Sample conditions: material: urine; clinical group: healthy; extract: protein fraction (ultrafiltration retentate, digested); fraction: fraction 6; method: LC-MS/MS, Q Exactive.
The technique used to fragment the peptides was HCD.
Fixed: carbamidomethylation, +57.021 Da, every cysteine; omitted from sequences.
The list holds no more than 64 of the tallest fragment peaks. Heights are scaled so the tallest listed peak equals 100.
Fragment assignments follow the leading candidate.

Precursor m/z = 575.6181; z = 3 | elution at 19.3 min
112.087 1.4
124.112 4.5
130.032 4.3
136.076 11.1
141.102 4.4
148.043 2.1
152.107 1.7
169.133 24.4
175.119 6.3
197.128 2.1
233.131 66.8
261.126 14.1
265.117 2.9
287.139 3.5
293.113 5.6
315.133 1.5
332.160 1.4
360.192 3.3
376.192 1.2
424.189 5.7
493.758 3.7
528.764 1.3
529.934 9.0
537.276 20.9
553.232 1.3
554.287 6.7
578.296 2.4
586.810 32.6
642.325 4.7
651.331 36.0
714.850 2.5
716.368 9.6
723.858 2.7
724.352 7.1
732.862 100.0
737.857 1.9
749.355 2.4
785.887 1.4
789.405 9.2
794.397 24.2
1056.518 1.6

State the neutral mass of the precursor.
1723.832 Da; that is (m/z − 1.00728) times 3.

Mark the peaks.
y1 +R = 175.119; y3 +SN = 376.192; y7 = 716.368; y9^2 +NR = 493.758; y10^2 +S = 537.276; y11^2 +V = 586.810; y12^2 +E = 651.331; y13^2 +Y = 732.862; y14^2 +I = 789.405; b2 +M[Oxidation]I = 261.126; b3 +Y = 424.189; b4 +E = 553.232; y10-NH3 = 1056.518; y10-NH3^2 = 528.764; y11-NH3^2 = 578.296; y12-H2O^2 = 642.325; y13-H2O^2 = 723.858; y13-NH3^2 = 724.352; b2-CH4SO = 197.128; b3-CH4SO = 360.192; a2 = 233.131; p-CH4SO^3 = 554.287; internal-YE-CO = 265.117; internal-YE = 293.113; imm(R-NH3) = 112.087; imm(Y) = 136.076

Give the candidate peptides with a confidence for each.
{"M[Oxidation]IYEVSNRPSGVSNR": 0.99}

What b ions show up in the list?
b2, b3 and b4.

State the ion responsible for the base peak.
The ion observed at m/z 732.862 is y13^2. It represents the last 13 residues (YEVSNRPSGVSNR), charge 2+.